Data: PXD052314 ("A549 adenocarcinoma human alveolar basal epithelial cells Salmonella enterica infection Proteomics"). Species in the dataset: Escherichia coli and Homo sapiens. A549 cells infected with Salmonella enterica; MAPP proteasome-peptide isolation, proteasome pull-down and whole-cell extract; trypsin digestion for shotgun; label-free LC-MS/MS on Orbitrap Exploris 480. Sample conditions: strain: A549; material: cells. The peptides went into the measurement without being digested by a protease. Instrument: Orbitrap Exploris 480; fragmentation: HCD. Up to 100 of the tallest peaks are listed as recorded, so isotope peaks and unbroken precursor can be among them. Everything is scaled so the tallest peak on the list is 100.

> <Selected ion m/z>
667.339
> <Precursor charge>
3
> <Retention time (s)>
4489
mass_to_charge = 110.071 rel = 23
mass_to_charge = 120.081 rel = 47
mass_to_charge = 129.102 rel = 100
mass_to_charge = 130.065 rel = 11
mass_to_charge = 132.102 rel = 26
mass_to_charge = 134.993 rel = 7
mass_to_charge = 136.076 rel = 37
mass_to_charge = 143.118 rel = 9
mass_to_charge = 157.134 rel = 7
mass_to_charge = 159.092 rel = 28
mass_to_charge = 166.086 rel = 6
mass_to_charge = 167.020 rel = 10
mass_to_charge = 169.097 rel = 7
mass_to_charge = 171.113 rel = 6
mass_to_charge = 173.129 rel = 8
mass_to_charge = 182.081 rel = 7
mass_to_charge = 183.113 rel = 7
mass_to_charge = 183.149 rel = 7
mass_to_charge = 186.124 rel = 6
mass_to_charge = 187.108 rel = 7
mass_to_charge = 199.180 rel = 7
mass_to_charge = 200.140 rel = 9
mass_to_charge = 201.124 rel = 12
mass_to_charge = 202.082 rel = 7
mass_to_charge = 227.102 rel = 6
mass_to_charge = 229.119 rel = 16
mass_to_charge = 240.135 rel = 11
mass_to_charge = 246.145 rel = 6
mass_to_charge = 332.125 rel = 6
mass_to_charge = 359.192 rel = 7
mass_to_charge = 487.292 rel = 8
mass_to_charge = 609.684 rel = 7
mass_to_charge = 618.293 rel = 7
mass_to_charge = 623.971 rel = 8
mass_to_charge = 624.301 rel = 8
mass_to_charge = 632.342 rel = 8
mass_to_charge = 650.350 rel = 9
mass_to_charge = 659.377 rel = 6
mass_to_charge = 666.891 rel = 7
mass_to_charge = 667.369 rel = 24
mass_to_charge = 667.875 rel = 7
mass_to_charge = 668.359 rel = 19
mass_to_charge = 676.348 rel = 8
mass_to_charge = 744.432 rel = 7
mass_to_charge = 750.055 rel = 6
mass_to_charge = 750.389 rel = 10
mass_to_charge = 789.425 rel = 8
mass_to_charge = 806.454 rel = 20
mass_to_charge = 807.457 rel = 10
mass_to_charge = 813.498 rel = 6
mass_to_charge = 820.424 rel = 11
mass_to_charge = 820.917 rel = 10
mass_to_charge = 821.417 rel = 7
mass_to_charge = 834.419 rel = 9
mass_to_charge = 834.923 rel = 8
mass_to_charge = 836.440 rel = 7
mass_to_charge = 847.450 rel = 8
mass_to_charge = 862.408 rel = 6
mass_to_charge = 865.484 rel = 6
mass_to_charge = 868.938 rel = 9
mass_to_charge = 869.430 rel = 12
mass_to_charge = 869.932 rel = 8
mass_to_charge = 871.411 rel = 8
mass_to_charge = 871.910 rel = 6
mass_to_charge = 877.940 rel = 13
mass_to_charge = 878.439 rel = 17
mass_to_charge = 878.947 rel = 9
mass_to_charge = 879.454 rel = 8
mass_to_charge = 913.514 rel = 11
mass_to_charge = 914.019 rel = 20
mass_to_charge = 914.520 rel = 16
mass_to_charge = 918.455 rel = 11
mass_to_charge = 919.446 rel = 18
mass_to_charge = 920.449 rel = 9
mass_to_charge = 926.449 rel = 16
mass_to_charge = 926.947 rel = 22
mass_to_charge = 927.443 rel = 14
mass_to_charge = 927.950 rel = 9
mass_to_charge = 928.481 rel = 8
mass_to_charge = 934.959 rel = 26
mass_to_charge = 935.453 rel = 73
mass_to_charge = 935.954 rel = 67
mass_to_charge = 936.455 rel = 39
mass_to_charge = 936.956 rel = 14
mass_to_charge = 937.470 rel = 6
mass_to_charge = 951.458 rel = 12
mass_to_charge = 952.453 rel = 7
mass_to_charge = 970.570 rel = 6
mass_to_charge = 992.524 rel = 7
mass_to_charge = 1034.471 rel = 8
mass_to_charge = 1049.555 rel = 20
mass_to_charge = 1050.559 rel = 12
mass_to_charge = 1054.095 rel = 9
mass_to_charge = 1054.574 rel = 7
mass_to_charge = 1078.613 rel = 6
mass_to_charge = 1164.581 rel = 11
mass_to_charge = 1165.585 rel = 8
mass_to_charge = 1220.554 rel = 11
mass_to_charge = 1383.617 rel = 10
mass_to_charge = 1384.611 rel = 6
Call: KTEKYWDGWFRGLSNL
Reliability: confident
Molecular formula: C94H134N24O25 | Matched intensity: 38% | Bond coverage: 11 of 15 | Protein: Protein phosphatase methylesterase 1 (PPME1, Q9Y570) | Residues: 293-308 | Organism: Homo sapiens | Residues whose order the peaks leave open: K1-E3, R11-L13
Assigned peaks: 120.081 (imm(F)), 132.102 (y(1)), 136.076 (imm(Y)), 159.092 (imm(W)), 229.119 (y(2)-NH3), 246.145 (y(2)), 359.192 (b(3)), 487.292 (b(4)), 632.342 (b(5)-H2O), 650.350 (b(5)), 659.377 (y(6)), 789.425 (y(7)-NH3), 806.454 (y(7)), 807.457 (y(7) isotope), 834.419 (b(13)++), 834.923 (b(13)++ isotope), 836.440 (b(6)), 868.938 (b(14)-H2O++), 869.430 (b(14)-NH3++), 869.932 (b(14)-NH3++ isotope), 877.940 (b(14)++), 878.439 (b(14)++ isotope), 878.947 (b(14)++ 2nd isotope), 879.454 (b(14)++ 3rd isotope), 926.449 (b(15)-NH3++), 926.947 (b(15)-NH3++ isotope), 927.443 (b(15)-NH3++ 2nd isotope), 927.950 (b(15)-NH3++ 3rd isotope), 934.959 (b(15)++), 951.458 (b(7)), 952.453 (b(7) isotope), 992.524 (y(8)), 1049.555 (y(9)), 1050.559 (y(9) isotope), 1164.581 (y(10)), 1165.585 (y(10) isotope)